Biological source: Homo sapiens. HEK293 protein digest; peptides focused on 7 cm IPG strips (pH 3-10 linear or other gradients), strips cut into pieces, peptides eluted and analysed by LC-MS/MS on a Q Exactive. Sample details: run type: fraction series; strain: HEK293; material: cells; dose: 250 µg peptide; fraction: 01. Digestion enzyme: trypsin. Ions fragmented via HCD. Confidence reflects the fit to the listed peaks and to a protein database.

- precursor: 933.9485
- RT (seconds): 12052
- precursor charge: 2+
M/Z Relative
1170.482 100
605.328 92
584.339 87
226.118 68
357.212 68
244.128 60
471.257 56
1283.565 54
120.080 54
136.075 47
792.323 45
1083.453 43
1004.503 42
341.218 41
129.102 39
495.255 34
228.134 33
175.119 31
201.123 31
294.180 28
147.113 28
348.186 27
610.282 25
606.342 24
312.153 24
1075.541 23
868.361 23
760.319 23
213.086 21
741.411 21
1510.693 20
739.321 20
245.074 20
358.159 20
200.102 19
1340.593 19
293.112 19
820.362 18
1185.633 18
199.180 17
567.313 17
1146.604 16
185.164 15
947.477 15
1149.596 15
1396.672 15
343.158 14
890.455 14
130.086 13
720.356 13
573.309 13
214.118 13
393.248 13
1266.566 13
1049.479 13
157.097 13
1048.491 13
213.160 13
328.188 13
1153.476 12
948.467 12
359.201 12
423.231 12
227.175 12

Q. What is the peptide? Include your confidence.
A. [+43.0058]-SLLNLLSSQEEDFNSK, 99%

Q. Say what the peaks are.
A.
* 147.11 = y(1) +K
* 348.19 = y(3) +NS
* 495.26 = y(4) +F
* 610.28 = y(5) +D
* 739.32 = y(6) +E
* 868.36 = y(7) +E
* 1083.45 = y(9) +SQ
* 1170.48 = y(10) +S
* 1283.57 = y(11) +L
* 1396.67 = y(12) +L
* 1510.69 = y(13) +N
* 244.13 = b(2) +[+43.0058]-SL
* 357.21 = b(3) +L
* 471.26 = b(4) +N
* 584.34 = b(5) +L
* 129.10 = y(1)-H2O
* 130.09 = y(1)-NH3
* 1153.48 = y(10)-NH3
* 226.12 = b(2)-H2O
* 567.31 = b(5)-NH3
* 199.18 = internal-LL-CO
* 201.12 = internal-LS
* 227.18 = internal-LL
* 228.13 = internal-LN
* 245.07 = internal-ED
* 341.22 = internal-LLN
* 120.08 = immonium F

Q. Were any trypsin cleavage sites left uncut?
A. No.